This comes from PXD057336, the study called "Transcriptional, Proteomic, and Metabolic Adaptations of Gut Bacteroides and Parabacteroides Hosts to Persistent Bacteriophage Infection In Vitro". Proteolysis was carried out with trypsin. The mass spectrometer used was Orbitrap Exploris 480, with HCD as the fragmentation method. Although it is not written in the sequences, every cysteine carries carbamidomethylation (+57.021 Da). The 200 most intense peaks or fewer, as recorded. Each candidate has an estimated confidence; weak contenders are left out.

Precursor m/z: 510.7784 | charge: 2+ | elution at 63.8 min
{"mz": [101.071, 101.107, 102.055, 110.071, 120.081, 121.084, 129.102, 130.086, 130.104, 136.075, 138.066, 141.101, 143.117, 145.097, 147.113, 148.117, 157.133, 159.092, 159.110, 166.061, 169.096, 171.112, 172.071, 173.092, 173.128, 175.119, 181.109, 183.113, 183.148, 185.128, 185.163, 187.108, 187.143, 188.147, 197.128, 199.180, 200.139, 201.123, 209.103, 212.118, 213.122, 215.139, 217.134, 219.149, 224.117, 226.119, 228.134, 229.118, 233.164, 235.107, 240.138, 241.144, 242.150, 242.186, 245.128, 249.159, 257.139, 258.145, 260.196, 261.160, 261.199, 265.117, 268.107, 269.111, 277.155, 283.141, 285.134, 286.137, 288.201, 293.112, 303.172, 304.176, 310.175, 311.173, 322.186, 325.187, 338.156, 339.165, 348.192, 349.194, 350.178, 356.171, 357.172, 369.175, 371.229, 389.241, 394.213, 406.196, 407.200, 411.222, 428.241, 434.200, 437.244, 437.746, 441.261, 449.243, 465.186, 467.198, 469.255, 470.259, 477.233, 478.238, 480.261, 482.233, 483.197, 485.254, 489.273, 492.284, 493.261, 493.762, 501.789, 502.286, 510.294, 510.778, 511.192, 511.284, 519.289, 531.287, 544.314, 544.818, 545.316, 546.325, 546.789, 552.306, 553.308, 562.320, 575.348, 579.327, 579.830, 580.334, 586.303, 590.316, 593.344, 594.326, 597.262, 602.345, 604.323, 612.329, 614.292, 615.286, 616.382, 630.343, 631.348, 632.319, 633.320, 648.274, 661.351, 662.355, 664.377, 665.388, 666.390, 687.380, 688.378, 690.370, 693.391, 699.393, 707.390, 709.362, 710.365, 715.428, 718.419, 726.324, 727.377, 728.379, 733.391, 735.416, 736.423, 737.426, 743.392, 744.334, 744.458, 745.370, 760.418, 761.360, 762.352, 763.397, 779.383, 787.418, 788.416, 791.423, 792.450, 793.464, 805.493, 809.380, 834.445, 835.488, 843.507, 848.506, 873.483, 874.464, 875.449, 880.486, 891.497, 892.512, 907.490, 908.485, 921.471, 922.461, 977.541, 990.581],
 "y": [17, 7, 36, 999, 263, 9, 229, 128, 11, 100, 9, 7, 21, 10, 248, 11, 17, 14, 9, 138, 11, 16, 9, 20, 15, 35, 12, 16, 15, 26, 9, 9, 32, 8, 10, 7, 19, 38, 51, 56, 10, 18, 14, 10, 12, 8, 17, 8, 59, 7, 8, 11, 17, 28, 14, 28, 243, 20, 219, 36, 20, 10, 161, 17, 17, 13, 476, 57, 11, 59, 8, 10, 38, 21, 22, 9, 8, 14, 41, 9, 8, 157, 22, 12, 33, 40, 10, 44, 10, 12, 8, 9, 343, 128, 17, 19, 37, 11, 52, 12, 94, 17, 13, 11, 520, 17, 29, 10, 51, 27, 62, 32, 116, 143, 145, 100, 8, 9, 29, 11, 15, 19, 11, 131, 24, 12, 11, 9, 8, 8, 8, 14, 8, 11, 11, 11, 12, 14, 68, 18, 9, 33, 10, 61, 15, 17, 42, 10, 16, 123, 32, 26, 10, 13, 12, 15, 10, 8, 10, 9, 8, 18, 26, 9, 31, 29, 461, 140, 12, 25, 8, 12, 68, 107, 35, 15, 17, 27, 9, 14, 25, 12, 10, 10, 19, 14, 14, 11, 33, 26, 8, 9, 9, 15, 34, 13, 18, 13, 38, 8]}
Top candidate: FHAIYELK
Estimated confidence: confident, 99%
Peptide ends: one end was not made by the enzyme
Explained peaks: 110.071 (H immonium); 285.134 (b2); 736.423 (y6); 437.244 (y7 2+); 120.081 (F immonium); 147.113 (y1); 257.139 (a2); 129.102 (y1-H2O); 260.196 (y2); 356.171 (b3); 510.778 (prec 2+); 737.426 (y6 M+1); 552.306 (y4); 130.086 (y1-NH3); 437.746 (y7 2+ M+1); 665.388 (y5); 761.360 (b6); 136.075 (Y immonium); 511.284 (prec 2+ M+1); 477.233 (int AIYE); 632.319 (b5); 293.112 (int YE); 286.137 (b2 M+1); 469.255 (b4); 209.103 (int HA); 406.196 (int IYE); 348.192 (int AIY); 389.241 (y3); 102.055 (E immonium); 873.483 (y7); 371.229 (y3-H2O); 666.390 (y5 M+1); 242.186 (y2-H2O); 249.159 (int IY-CO); 185.128 (int AI); 553.308 (y4 M+1); 322.186 (int HAI); 357.172 (b3 M+1); 258.145 (a2 M+1); 261.199 (y2 M+1); 157.133 (int AI-CO); 277.155 (int IY); 478.238 (int AIYE M+1); 441.261 (a4); 633.320 (b5 M+1); 181.109 (int HA-CO); 604.323 (a5); 470.259 (b4 M+1); 148.117 (y1 M+1); 130.104 (y1-H2O M+1); 407.200 (int IYE M+1); 265.117 (int YE-CO); 121.084 (F immonium M+1); 349.194 (int AIY M+1); 718.419 (y6-H2O); 428.241 (y7-H2O 2+); 101.107 (K immonium)